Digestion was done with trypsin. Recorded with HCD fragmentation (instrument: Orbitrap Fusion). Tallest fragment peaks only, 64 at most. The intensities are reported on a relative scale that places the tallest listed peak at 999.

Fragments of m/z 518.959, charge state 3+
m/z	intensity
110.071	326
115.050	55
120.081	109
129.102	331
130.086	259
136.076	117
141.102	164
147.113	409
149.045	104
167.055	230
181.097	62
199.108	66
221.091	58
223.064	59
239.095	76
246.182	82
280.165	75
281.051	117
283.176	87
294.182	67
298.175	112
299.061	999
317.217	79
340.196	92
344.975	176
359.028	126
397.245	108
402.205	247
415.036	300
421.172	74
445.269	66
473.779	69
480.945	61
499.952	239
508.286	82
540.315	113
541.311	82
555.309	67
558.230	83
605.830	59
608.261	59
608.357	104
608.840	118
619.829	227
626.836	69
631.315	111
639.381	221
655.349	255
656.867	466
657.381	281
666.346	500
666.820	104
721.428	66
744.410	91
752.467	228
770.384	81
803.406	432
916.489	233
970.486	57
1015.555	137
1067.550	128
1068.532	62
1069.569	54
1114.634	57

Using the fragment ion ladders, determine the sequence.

The precursor has m/z 518.959 and charge 3+, which gives a neutral mass of 1553.855 Da.

y series, read from the C-terminus, beginning at water plus a proton (19.018):
y1 147.113: +128.095 = K
y2 246.182: +99.069 = V
y3 317.217: +71.035 = A
y? 666.346: +349.129 = a gap (could be W + Y, in either order)
y? 803.406: +137.060 = H
y? 916.489: +113.083 = L/I
y? 1015.555: +99.066 = V
y? 1114.634: +99.079 = V
Going from the last y ion to the whole peptide (MH+): 440.23 = an unassigned stretch

Reading the b ions from the N-terminus, with a proton (1.007) as the start:
b? 340.196: +339.189 = an unassigned stretch
b? 540.315: +200.119 = a gap (could be L/I + S, or T + V, in either order)
b? 639.381: +99.066 = V
b? 752.467: +113.086 = L/I

Joining the ladders at b 340.196 and y 1114.634: 101.04 = T

The steps fix [gap 339.189]TVVLH[gap 349.129]AVK, where a mass stands for residues that they leave open. Leu and Ile weigh the same, so both are written L.

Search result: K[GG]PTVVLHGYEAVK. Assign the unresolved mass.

- K[GG]P: calculated 339.191, observed 339.189
- GYE: calculated 349.127, observed 349.129
The whole peptide comes to 1553.857 Da, against 1553.855 measured.

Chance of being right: 0.99
Marked peaks: y1+ at 147.113, y2+ at 246.182, y3+ at 317.217, y6+ at 666.346, y7+ at 803.406, y7++ at 402.205, y8+ at 916.489, y9+ at 1015.555, y9++ at 508.286, y10+ at 1114.634, y12++ at 656.867, b2+ at 340.196, b4+ at 540.315, b5+ at 639.381, b6+ at 752.467, b7++ at 445.269, b8++ at 473.779, b9++ at 555.309, b10++ at 619.829, b11++ at 655.349, y1-H2O+ at 129.102, y1-NH3+ at 130.086, int(PT-H2O) at 181.097, int(PT) at 199.108, int(GY) at 221.091, int(PTV-H2O) at 280.165, int(PTV) at 298.175, int(PTVV) at 397.245, int(GYEA) at 421.172, H immonium at 110.071, Y immonium at 136.076